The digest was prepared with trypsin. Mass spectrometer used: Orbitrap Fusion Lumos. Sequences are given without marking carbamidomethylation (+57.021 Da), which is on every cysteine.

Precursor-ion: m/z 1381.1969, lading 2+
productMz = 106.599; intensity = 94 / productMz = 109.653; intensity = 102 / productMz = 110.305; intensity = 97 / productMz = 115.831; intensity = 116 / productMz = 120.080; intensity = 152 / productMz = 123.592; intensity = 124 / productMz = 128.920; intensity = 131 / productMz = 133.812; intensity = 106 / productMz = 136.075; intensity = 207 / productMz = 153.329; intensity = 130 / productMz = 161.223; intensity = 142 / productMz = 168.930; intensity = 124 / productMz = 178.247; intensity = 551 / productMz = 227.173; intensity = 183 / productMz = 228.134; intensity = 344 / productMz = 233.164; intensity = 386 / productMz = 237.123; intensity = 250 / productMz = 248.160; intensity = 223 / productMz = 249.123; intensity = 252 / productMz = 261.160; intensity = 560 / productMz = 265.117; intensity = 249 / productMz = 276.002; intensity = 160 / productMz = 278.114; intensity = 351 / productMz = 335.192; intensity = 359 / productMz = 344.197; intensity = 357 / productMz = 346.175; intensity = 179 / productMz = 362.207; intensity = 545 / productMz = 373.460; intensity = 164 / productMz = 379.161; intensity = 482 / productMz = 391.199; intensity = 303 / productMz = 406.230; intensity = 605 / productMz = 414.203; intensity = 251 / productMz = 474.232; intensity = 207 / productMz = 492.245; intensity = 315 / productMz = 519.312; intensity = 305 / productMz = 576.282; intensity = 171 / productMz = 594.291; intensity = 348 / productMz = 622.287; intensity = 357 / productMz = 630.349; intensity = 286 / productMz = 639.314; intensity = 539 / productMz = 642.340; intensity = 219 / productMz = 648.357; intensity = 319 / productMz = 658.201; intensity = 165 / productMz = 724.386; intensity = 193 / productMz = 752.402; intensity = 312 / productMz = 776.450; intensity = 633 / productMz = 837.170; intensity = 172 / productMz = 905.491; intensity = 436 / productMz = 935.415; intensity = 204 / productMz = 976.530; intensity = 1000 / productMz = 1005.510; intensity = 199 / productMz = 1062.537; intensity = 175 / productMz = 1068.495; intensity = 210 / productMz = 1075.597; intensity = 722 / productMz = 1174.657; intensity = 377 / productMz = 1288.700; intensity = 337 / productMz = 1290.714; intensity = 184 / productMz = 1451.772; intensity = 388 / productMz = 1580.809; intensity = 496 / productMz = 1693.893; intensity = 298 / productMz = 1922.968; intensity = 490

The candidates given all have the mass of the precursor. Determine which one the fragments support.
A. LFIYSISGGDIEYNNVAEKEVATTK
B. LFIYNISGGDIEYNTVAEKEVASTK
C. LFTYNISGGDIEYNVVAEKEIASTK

Final answer: C, LFTYNISGGDIEYNVVAEKEIASTK. Matches among the b and y ions: 8 for A, 4 for B and 21 for C.

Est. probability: 0.99
Labelled peaks: 248.16 -> y2 +TK; 335.19 -> y3 +S; 406.23 -> y4 +A; 519.31 -> y5 +I; 648.36 -> y6 +E; 776.45 -> y7 +K; 905.49 -> y8 +E; 976.53 -> y9 +A; 1075.60 -> y10 +V; 1174.66 -> y11 +V; 1288.70 -> y12 +N; 1451.77 -> y13 +Y; 1580.81 -> y14 +E; 1693.89 -> y15 +I; 1922.97 -> y18 +GGD; 1005.51 -> y19(2+) +S; 261.16 -> b2 +LF; 362.21 -> b3 +T; 639.31 -> b5 +YN; 752.40 -> b6 +I; 1068.50 -> b10; 630.35 -> y6-H2O; 344.20 -> b3-H2O; 622.29 -> b5-NH3; 233.16 -> a2; 228.13 -> NI internal; 237.12 -> TY-CO internal; 249.12 -> FT internal; 265.12 -> TY internal; 278.11 -> YN internal; 379.16 -> TYN internal; 391.20 -> YNI internal; 492.25 -> TYNI internal; 120.08 -> imm. F; 136.08 -> imm. Y